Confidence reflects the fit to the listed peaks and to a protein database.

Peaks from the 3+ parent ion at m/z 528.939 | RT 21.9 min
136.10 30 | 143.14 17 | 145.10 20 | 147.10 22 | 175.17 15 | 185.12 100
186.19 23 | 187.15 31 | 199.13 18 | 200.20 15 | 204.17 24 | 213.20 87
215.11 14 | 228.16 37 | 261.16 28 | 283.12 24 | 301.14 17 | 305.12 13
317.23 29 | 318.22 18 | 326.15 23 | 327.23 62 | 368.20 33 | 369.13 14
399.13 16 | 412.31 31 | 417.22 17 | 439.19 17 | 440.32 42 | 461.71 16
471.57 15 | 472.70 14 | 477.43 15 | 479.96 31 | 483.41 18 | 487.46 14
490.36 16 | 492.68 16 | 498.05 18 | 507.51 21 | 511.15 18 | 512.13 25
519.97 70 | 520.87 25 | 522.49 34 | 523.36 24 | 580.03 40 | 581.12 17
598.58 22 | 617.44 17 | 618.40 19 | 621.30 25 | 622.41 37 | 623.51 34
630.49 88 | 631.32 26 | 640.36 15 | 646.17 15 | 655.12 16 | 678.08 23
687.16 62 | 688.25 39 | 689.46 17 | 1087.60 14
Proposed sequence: VLITADNAM(ox)EHLNK [0.99]
Modified residues: oxidation on M9
Elemental formula: C67H113N19O23S
Calculated monoisotopic mass: 1583.7977 Da
Share of listed intensity explained: 28%
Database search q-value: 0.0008
Protein match: Uncharacterized protein (Ccel_1441, B8I1W9)
Protein positions: 169-182
Protein's organism: Ruminiclostridium cellulolyticum
Observed mass: 1583.795 Da
Fragment assignments:
136.10 30 none | 143.14 17 none | 145.10 20 none | 147.10 22 y1 | 175.17 15 none | 185.12 100 a2
186.19 23 none | 187.15 31 none | 199.13 18 none | 200.20 15 none | 204.17 24 none | 213.20 87 b2
215.11 14 none | 228.16 37 none | 261.16 28 y2 | 283.12 24 none | 301.14 17 none | 305.12 13 none
317.23 29 none | 318.22 18 none | 326.15 23 b3 | 327.23 62 none | 368.20 33 none | 369.13 14 none
399.13 16 none | 412.31 31 none | 417.22 17 none | 439.19 17 none | 440.32 42 none | 461.71 16 none
471.57 15 none | 472.70 14 none | 477.43 15 none | 479.96 31 none | 483.41 18 none | 487.46 14 none
490.36 16 none | 492.68 16 none | 498.05 18 none | 507.51 21 none | 511.15 18 y4 | 512.13 25 none
519.97 70 none | 520.87 25 none | 522.49 34 none | 523.36 24 none | 580.03 40 y10^2+ | 581.12 17 none
598.58 22 none | 617.44 17 none | 618.40 19 none | 621.30 25 none | 622.41 37 none | 623.51 34 none
630.49 88 y11^2+ | 631.32 26 none | 640.36 15 y5 | 646.17 15 none | 655.12 16 none | 678.08 23 none
687.16 62 y12^2+ | 688.25 39 none | 689.46 17 none | 1087.60 14 y9

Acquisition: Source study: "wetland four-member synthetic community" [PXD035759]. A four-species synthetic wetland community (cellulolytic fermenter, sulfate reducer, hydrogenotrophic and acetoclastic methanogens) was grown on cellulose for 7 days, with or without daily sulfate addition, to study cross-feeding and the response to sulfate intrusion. Recorded for this sample: organism: Ruminiclostridium cellulolyticum + Desulfovibrio vulgaris + Methanospirillum hungatei + Methanosaeta concilii; strain: H10 + Hildenborough + JF-1 + GP6; material: cells (quad-culture cell pellet); medium: modified VM medium with 10 g/L cellulose. Digestion enzyme: trypsin. Setup: LTQ Orbitrap Elite, HCD. Fragment m/z values are accurate only to about 0.5.